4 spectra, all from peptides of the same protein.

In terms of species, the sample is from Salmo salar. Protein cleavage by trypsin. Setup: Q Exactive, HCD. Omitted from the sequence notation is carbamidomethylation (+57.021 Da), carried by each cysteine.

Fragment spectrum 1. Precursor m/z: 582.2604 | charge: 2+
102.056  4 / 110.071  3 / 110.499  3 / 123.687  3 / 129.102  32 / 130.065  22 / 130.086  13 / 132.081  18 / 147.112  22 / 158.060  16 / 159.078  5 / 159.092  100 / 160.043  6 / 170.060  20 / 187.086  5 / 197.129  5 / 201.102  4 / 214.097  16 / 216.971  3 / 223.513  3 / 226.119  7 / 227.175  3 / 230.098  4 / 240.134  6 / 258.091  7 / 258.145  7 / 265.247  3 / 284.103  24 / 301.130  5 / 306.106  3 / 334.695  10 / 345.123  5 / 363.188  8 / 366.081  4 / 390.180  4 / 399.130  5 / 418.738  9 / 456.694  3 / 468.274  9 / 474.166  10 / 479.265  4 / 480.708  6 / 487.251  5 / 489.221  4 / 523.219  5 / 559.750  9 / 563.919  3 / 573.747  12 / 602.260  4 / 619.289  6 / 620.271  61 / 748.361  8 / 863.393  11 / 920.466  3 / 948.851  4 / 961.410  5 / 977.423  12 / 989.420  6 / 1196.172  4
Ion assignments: {"147.112": "y1", "363.188": "y3", "523.219": "y4", "620.271": "y5", "748.361": "y6", "863.393": "y7", "489.221": "y8^2", "301.130": "b2", "129.102": "y1-18", "130.086": "y1-17", "258.145": "y2-18", "602.260": "y5-18", "480.708": "y8-17^2", "284.103": "b2-17", "399.130": "b3-17", "573.747": "precursor-17^2", "230.098": "int. PC-28", "258.091": "int. PC", "345.123": "int. PCS", "474.166": "int. PCSQ[+0.9840]", "159.092": "W immonium"}
Matches:
1) WNDKPCSQ[+0.9840]K (confidence 98%)

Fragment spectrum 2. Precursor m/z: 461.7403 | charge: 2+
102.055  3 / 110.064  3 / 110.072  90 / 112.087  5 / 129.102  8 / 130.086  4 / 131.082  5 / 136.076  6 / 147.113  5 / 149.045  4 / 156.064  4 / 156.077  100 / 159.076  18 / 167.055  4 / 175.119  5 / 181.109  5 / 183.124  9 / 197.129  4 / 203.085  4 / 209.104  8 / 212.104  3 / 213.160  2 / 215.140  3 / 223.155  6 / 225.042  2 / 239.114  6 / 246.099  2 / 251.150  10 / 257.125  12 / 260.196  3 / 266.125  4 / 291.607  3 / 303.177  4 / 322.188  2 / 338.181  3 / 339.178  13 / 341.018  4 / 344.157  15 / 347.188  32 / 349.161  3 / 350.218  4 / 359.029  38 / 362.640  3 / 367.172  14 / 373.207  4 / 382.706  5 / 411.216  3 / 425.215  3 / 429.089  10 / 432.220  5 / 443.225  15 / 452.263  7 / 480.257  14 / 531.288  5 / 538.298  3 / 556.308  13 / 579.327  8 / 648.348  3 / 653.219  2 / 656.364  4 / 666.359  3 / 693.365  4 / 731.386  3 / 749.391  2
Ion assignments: {"156.077": "y1", "257.125": "y2", "344.157": "y3", "443.225": "y4", "556.308": "y5", "693.365": "y6", "347.188": "y6^2", "382.706": "y7^2", "411.216": "y8^2", "159.076": "b2", "367.172": "b4", "480.257": "b5", "579.327": "b6", "666.359": "b7", "239.114": "y2-18", "425.215": "y4-18", "538.298": "y5-18", "338.181": "y6-18^2", "212.104": "b3-18", "349.161": "b4-18", "648.348": "b7-18", "749.391": "b8-18", "131.082": "a2", "339.178": "a4", "452.263": "a5", "181.109": "int. AH-28", "209.104": "int. AH", "213.160": "int. LV", "223.155": "int. HL-28", "251.150": "int. HL", "266.125": "int. GAH", "322.188": "int. AHL", "350.218": "int. HLV", "110.072": "H immonium"}
Matches:
1) TGAHLVSTH (confidence 99%)

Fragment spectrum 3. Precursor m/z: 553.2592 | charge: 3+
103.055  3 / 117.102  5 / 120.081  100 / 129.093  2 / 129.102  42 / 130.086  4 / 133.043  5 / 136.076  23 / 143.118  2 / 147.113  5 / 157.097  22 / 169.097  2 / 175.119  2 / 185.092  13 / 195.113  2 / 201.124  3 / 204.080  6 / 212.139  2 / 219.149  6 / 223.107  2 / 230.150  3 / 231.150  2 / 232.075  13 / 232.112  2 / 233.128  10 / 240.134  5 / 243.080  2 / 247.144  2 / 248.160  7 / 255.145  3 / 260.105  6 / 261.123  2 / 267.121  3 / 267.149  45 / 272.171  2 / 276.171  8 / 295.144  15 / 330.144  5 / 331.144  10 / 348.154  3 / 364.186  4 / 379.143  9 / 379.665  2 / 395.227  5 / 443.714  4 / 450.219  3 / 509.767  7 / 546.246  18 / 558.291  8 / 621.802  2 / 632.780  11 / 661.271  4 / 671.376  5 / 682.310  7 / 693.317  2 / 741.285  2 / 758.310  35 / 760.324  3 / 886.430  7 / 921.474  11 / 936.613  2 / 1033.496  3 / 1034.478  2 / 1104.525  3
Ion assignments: {"175.119": "y1", "272.171": "y2", "546.246": "y5", "661.271": "y6", "331.144": "y6^2", "379.665": "y7^2", "886.430": "y8", "443.714": "y8^2", "1033.496": "y9", "1104.525": "y10", "632.780": "y11^2", "682.310": "y12^2", "295.144": "b2", "255.145": "y2-17", "267.149": "a2", "204.080": "int. CA-28", "219.149": "int. FV-28", "232.075": "int. CA", "232.112": "int. VC-28", "247.144": "int. FV", "260.105": "int. VC", "276.171": "int. FK", "379.143": "int. CAF", "120.081": "F immonium", "133.043": "C(cam) immonium"}
Matches:
1) FFVCAFKPDGGCPR (confidence 99%)

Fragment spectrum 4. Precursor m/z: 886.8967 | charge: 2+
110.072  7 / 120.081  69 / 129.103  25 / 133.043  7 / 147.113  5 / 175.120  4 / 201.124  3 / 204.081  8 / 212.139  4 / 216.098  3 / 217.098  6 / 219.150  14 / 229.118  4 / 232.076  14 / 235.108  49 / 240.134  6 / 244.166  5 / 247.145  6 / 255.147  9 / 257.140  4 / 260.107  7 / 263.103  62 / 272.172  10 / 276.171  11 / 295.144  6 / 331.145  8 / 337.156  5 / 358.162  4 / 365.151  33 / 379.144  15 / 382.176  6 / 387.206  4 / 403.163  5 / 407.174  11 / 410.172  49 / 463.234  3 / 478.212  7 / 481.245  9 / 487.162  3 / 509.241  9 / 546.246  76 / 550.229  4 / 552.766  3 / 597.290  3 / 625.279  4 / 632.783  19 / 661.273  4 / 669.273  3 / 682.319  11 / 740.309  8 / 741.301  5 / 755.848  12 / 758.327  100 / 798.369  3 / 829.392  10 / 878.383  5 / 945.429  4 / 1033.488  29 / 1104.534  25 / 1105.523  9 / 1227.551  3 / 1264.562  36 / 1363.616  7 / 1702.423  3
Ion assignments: {"175.120": "y1", "272.172": "y2", "546.246": "y5", "661.273": "y6", "758.327": "y7", "1033.488": "y9", "1104.534": "y10", "552.766": "y10^2", "1264.562": "y11", "632.783": "y11^2", "1363.616": "y12", "682.319": "y12^2", "755.848": "y13^2", "829.392": "y14^2", "263.103": "b2", "410.172": "b3", "509.241": "b4", "669.273": "b5", "740.309": "b6", "1227.551": "b10", "255.147": "y2-17", "741.301": "y7-17", "235.108": "a2", "382.176": "a3", "481.245": "a4", "878.383": "precursor-17^2", "204.081": "int. CA-28", "219.150": "int. FV-28", "232.076": "int. CA", "247.145": "int. FV", "260.107": "int. VC", "276.171": "int. FK", "295.144": "int. FF", "331.145": "int. VCA", "379.144": "int. CAF", "407.174": "int. FVC", "478.212": "int. FVCA", "487.162": "int. PDGGC", "120.081": "F immonium", "133.043": "C(cam) immonium"}
Matches:
1) N[+0.9840]FFVCAFKPDGGCPR (confidence 99%)

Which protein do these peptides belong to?
Lectin (LOC106597314, A0A1S3QVR5).

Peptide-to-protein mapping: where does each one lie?
TGAHLVSTH (75-83), WNDKPCSQK (158-166), NFFVCAFKPDGGCPR (167-181), FFVCAFKPDGGCPR (168-181).

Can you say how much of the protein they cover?
16% (33 of 201 residues).